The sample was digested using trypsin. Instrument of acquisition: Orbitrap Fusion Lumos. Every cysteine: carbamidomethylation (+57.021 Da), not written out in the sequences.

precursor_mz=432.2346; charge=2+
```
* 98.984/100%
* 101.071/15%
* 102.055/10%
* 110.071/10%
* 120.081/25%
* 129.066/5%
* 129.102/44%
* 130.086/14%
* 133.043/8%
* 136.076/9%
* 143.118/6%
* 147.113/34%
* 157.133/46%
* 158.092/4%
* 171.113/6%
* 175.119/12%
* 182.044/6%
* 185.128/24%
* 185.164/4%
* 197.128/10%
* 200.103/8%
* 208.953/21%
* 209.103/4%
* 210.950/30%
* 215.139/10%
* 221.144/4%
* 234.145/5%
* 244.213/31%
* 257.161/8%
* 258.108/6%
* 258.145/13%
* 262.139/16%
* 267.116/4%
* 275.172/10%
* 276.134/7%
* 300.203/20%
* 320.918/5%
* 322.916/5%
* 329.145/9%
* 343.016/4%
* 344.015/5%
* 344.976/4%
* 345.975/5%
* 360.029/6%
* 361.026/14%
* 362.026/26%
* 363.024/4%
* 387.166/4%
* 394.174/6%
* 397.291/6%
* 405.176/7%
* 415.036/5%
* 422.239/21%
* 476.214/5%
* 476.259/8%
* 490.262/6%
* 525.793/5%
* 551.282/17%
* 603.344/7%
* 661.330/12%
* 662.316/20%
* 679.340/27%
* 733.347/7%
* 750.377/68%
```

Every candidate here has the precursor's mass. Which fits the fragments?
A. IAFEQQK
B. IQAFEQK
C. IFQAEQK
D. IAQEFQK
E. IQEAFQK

Answer: D
Count of matched b and y ions: 5 for A, 4 for B, 3 for C, 7 for D and 4 for E.

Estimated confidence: 99%
Fragment matches:
  101.071 imm. Q
  102.055 imm. E
  120.081 imm. F
  129.102 y1-H2O
  130.086 y1-NH3
  147.113 y1
  157.133 a2
  185.128 b2
  257.161 y2-H2O
  258.145 y2-NH3
  275.172 y2
  329.145 internal AQE
  387.166 internal QEF-H2O
  405.176 internal QEF
  422.239 y3
  476.214 internal AQEF
  551.282 y4
  661.330 y5-H2O
  662.316 y5-NH3
  679.340 y5
  733.347 y6-NH3
  750.377 y6